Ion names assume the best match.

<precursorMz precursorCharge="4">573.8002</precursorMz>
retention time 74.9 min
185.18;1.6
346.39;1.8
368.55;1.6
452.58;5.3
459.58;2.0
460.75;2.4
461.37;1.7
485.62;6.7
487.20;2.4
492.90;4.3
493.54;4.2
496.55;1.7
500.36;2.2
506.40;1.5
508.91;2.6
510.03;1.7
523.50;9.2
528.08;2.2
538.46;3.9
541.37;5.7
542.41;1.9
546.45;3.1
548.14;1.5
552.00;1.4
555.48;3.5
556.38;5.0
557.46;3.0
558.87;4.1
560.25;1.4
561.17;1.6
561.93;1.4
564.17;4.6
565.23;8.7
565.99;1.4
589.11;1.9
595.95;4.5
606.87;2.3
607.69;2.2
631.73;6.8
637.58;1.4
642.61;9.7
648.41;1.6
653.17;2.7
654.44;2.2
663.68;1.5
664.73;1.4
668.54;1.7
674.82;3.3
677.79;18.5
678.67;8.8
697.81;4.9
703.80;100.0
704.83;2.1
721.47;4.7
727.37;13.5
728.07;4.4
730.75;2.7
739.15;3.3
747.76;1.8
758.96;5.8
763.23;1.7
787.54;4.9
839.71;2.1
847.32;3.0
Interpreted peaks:
y5+	541.37
y6+	654.44
y11++	642.61
y12++	677.79
y16+++	565.23
y20+++	703.80
y13++ or y21+++	727.37
y5+ isotope	542.41
Peptide call: LASEAKPAAVAAENE[Carbamidomethyl]EIGSHIK (prob. 30%); LASEAKPAAVAAENEE[Carbamidomethyl]IGSHIK (prob. 30%); LASEAKPAAVAAE[Carbamidomethyl]NEEIGSHIK (prob. 10%)
Too few site-determining ions to place the modification firmly.
Observed mass: 2291.172 Da

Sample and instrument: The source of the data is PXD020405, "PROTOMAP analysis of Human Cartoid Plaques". In terms of species, the sample is from Homo sapiens. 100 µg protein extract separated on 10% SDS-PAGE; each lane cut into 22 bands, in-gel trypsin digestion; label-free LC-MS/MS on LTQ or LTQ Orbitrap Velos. Sample details: material: carotid atherosclerotic plaque tissue; clinical group: carotid atherosclerosis; method: SDS-PAGE in-gel tryptic digest, label-free LC-MS/MS; fraction: gel band 1. The digestion used trypsin. Ion dissociation was performed by CID. Fragment tolerance: 0.5 m/z.